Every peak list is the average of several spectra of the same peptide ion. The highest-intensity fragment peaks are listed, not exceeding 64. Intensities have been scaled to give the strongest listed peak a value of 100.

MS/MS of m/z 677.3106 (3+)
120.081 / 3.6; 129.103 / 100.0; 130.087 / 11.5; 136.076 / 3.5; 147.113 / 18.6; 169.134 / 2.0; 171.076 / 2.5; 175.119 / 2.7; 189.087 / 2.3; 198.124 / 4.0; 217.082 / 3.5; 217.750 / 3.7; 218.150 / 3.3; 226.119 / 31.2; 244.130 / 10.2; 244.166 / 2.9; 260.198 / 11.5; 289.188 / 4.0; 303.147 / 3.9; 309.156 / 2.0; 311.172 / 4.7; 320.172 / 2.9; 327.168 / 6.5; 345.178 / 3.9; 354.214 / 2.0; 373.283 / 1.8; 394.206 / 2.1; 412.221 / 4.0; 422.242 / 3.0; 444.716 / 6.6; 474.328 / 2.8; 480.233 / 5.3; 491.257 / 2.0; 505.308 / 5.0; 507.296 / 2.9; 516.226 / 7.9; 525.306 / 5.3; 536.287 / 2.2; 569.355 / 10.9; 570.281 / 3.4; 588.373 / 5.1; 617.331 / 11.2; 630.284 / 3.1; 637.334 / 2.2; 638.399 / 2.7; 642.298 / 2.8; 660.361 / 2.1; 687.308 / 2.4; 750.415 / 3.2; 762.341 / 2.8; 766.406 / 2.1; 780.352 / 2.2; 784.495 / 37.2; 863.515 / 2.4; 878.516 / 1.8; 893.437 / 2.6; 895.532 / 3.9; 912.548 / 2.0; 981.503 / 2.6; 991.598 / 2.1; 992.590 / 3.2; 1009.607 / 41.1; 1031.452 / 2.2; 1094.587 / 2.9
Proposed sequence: YRPETDM(+15.99)A(+42.05)DLDNFDAAK
Conf.: high
Molecular formula: C87H132N22O32S
Theoretical neutral mass: 2028.9099 Da
Bonds covered: 7 of 16
Source protein: Lysine--tRNA ligase, heat inducible (lysU, P0A8N5)
Residues: 336-352
Organism: Escherichia coli
Residues whose order the peaks leave open: Y1-R2, P3-D6, M7-D9, D11-D14
Annotation:
| m/z | ion |
|---|---|
| 120.08 | Imm-F |
| 129.10 | y1-H2O+ |
| 130.09 | y1-NH3+ |
| 136.08 | Imm-Y |
| 147.11 | y1+ |
| 218.15 | y2+ |
| 289.19 | y3+ |
| 303.15 | b2-NH3+ |
| 320.17 | b2+ |
| 630.28 | b5-NH3+ |
| 762.34 | b6+ |
| 780.35 | y7+ |
| 893.44 | y8+ |

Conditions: The sample was taken from Escherichia coli. Precursor fragmentation: HCD.